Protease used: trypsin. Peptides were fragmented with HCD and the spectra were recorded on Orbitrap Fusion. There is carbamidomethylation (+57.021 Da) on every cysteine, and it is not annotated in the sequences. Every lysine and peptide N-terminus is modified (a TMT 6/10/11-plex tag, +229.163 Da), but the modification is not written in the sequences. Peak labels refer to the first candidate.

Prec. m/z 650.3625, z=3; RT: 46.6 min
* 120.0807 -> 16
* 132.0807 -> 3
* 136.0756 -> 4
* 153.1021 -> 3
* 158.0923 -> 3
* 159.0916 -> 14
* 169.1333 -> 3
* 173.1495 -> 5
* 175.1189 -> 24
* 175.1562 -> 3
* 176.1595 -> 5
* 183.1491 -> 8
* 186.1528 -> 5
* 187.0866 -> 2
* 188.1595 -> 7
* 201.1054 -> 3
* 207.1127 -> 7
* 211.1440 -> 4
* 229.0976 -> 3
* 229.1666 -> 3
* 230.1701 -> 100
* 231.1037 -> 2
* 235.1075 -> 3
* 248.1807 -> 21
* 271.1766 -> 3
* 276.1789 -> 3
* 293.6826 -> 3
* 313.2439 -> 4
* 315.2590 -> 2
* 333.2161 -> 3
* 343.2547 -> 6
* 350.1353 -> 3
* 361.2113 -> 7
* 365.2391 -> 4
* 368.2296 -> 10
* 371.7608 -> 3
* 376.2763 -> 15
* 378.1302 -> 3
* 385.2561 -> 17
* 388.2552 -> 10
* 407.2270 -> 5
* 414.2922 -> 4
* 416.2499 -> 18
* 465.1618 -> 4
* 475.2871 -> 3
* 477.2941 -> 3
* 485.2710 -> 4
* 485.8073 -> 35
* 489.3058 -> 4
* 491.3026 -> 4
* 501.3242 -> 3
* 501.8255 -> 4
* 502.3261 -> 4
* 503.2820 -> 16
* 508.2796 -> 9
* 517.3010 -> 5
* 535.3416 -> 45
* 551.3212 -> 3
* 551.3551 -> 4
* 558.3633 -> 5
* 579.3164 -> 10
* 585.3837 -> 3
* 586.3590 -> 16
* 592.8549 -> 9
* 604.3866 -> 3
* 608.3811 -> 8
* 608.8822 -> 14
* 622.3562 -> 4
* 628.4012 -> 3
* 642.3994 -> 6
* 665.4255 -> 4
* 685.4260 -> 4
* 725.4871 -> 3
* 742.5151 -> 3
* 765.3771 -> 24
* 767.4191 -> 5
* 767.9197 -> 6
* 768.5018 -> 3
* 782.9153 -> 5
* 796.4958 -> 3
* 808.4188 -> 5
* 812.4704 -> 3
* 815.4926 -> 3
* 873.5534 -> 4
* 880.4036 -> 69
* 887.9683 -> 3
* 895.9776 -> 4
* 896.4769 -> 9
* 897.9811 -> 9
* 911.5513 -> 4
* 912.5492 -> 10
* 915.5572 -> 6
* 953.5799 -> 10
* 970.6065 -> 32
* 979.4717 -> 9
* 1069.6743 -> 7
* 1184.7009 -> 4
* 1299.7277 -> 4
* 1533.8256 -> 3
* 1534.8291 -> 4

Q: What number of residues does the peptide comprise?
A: It has 12 residues.

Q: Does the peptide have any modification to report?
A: No.

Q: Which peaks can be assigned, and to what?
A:
175.1189: y1
385.2561: y3
742.5151: y4
371.7608: y4(2+)
873.5534: y5
970.6065: y6
485.8073: y6(2+)
1069.6743: y7
535.3416: y7(2+)
1184.7009: y8
592.8549: y8(2+)
1299.7277: y9
1533.8256: y11
767.4191: y11(2+)
416.2499: b1
503.2820: b2
765.3771: b4
880.4036: b5
979.4717: b6
782.9153: b9(2+)
158.0923: y1-17
271.1766: y2-17
368.2296: y3-17
725.4871: y4-17
953.5799: y6-17
477.2941: y6-17(2+)
485.2710: b2-18
388.2552: a1
475.2871: a2
622.3562: a3
183.1491: internal PL-28
207.1127: internal SF-28
211.1440: internal PL
235.1075: internal SF
350.1353: internal SFD
378.1302: internal FDD
465.1618: internal SFDD
489.3058: internal MK
586.3590: internal PMK
685.4260: internal VPMK
796.4958: internal PMKPL
120.0807: imm. F
159.0916: imm. W
230.1701: tag ion
767.9197: y11(2+) isotope
1534.8291: y11 isotope

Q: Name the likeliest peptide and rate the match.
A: WSFDDVPMKPLR, 99%

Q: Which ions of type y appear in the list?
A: y1, y3, y4, y5, y6, y7, y8, y9 and y11.

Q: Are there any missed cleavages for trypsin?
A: Missed cleavages: none.